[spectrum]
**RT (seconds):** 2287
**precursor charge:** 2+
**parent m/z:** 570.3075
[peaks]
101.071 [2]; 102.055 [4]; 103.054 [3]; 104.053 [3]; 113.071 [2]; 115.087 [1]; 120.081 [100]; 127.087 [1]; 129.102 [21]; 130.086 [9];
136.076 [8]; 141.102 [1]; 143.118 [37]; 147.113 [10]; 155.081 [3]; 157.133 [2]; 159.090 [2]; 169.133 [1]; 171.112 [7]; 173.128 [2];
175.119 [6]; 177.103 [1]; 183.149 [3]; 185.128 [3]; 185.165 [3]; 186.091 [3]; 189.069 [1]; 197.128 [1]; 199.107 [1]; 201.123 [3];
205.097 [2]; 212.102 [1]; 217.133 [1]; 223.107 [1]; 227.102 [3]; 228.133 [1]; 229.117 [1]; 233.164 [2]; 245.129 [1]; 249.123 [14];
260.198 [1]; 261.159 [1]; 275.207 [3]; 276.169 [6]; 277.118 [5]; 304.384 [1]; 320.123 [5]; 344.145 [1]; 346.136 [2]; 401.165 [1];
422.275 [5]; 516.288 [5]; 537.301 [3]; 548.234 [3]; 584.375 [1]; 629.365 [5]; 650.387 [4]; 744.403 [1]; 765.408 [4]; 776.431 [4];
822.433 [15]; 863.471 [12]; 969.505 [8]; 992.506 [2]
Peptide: GLFGDLDFKK (prob. 99%)
Elemental formula: C54H82N12O15 | Mass error: -1.6 ppm | Explained intensity: 67% | Protein: threonine synthase (PCOR1329_LOCUS73761, A0ABN9X9D0) | Position in protein: 209-218 | Measured neutral mass: 1138.600 Da | Order not shown by the fragments: G1-L2
Peak assignments:
Imm-F: 120.081
y1-H2O: 129.102
y1-NH3: 130.086
a2: 143.118
y1: 147.113
b2: 171.112
int. FG-CO: 177.103
int. DL-CO: 201.123
int. FG: 205.097
int. DL: 229.117
int. LF-CO: 233.164
int. LF: 261.159
y2: 275.207
int. FK: 276.169
int. FGD: 320.123
int. DLD: 344.145
int. GDLD: 401.165
y3: 422.275
y4: 537.301
y5: 650.387
y6: 765.408
y7: 822.433
y8: 969.505

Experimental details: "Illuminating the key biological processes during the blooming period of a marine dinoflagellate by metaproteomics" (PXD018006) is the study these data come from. Species sampled: Prorocentrum donghaiense. Recorded for this sample: material: cells (field phytoplankton); setting: coastal sea, dinoflagellate bloom area; extract: tryptic peptides, high-pH reversed-phase fraction. For digestion, trypsin was used. Run on Q Exactive HF, fragmented with HCD.